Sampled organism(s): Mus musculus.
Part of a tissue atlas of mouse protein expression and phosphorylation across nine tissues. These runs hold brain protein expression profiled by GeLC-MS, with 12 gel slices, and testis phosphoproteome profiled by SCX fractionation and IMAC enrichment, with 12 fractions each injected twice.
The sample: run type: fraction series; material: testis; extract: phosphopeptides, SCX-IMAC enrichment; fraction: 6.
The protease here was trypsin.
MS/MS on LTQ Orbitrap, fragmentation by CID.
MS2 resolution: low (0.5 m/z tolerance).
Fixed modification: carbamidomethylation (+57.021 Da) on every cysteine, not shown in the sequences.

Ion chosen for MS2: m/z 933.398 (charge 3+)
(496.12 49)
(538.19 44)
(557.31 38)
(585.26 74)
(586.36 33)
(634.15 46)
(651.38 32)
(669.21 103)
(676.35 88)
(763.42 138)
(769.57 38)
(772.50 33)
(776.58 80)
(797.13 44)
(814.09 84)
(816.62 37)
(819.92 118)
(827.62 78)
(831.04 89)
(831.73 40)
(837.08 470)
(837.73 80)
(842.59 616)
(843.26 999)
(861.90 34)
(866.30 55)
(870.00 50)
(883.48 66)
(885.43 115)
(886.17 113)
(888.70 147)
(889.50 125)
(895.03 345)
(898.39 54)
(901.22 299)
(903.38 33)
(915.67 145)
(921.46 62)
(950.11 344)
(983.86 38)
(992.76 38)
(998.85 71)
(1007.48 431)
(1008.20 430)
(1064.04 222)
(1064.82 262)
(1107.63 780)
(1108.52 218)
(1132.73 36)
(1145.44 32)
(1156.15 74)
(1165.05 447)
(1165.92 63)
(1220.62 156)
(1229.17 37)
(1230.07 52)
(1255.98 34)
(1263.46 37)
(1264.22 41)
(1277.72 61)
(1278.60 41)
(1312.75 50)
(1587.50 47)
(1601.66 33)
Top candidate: SS(+79.97)SQDSLDESMEAYWTELENIKR (40%); else SSS(+79.97)QDSLDESMEAYWTELENIKR (30%); else S(+79.97)SSQDSLDESMEAYWTELENIKR (30%)
Positional isomers that this scan does not fully resolve.
Protein match: Rho GTPase-activating protein 18 (Arhgap18, Q8K0Q5)
Protein's organism: Mus musculus
Precursor neutral mass: 2797.172 Da
Identified fragments (best match):
772.50 → y_6
676.35 → y_10++
776.58 → y_12++
885.43 → y_14++
950.11 → y_15++
1007.48 → y_16++
1064.04 → y_17++
1107.63 → y_18++
1165.05 → y_19++
1229.17 → y_20++
819.92 → y_20+++
585.26 → b_5
1312.75 → b_22++
883.48 → y_7-H2O
586.36 → b_5 13C